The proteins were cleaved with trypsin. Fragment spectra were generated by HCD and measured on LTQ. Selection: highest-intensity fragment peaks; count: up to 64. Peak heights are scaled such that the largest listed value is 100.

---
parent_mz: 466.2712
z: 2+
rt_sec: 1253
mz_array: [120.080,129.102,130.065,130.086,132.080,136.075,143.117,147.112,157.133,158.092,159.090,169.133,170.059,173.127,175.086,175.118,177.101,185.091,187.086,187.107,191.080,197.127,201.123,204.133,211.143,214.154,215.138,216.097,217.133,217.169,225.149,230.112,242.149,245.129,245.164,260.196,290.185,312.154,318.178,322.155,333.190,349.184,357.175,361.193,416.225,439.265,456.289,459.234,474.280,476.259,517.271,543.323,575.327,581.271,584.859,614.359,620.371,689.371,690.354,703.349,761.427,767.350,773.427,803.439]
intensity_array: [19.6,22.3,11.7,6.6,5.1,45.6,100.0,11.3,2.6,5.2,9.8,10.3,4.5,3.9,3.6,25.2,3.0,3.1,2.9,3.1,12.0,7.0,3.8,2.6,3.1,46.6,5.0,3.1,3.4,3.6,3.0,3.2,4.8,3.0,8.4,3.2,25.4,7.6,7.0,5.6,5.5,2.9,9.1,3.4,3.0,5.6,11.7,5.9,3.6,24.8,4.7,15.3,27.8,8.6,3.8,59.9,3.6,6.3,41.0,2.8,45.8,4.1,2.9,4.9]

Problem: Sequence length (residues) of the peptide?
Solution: Number of residues: 8.

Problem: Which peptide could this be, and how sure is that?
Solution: {"(cam)-IFASPLAR": "85%"}

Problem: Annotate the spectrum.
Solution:
- imm. F, 120.080
- a1, 143.117
- y1-NH3, 158.092
- y1, 175.118
- int SP, 185.091
- int PL, 211.143
- a2, 290.185
- b2, 318.178
- y4-NH3, 439.265
- y4, 456.289
- y5, 543.323
- y6, 614.359
- y7, 761.427

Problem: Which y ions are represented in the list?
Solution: y1, y4, y5, y6 and y7.

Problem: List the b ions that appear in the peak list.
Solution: b2.

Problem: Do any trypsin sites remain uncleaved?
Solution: Count: 0.

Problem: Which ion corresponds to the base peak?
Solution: mz=143.117; ion=a1; description=the first residue (I), charge 1+, minus CO